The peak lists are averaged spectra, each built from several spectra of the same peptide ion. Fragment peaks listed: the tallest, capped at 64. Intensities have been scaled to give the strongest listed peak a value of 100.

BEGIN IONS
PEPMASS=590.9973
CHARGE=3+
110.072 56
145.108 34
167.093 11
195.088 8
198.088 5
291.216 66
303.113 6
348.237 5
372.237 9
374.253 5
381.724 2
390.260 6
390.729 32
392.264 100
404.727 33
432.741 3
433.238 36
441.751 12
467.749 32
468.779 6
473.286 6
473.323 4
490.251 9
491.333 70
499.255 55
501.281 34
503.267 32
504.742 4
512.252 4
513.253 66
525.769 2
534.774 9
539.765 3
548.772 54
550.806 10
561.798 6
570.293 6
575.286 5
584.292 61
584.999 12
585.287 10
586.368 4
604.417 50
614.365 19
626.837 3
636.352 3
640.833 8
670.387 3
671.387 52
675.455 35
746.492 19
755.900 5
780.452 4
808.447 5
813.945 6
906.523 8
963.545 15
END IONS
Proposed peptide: (itraq4)-VQELGHGC(cam)AALVTK(itraq4)
Match confidence: 99%
Competing matches: none
Modifications: an iTRAQ 4-plex tag on the N-terminus, carbamidomethylation on C8 and an iTRAQ 4-plex tag on K14; Theoretical neutral mass: 1769.9702 Da; Bonds covered: 12 of 13; Residues whose order the peaks leave open: V1-Q2
Annotated peaks: y1 +K(itraq4) at 291.216, y2 +T at 392.264, y3 +V at 491.333, y4 +L at 604.417, y5 +A at 675.455, y6 +A at 746.492, y7 +C(cam) at 906.523, y8 +G at 963.545, y9²⁺ +H at 550.806, b2 +(itraq4)-VQ at 372.237, b3 +E at 501.281, b4 +L at 614.365, b5 +G at 671.387, b6 +H at 808.447, b6²⁺ at 404.727, b7²⁺ +G at 433.238, b8²⁺ +C(cam) at 513.253, b9²⁺ +A at 548.772, b10²⁺ +A at 584.292, b11²⁺ +L at 640.833, y2-H2O at 374.253, y3-H2O at 473.323, y13-NH3²⁺ at 755.900, b8-NH3²⁺ at 504.742, b9-H2O²⁺ at 539.765, b10-H2O²⁺ at 575.286, a3 at 473.286, a4 at 586.368, a6 at 780.452, p-H2O³⁺ at 584.999, int(GH-CO) at 167.093, int(GH) at 195.088, int(C(cam)AA) at 303.113, imm H at 110.072, cleaved tag at 145.108

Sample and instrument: Species sampled: Plasmodium falciparum. The experiment used HCD for fragmentation.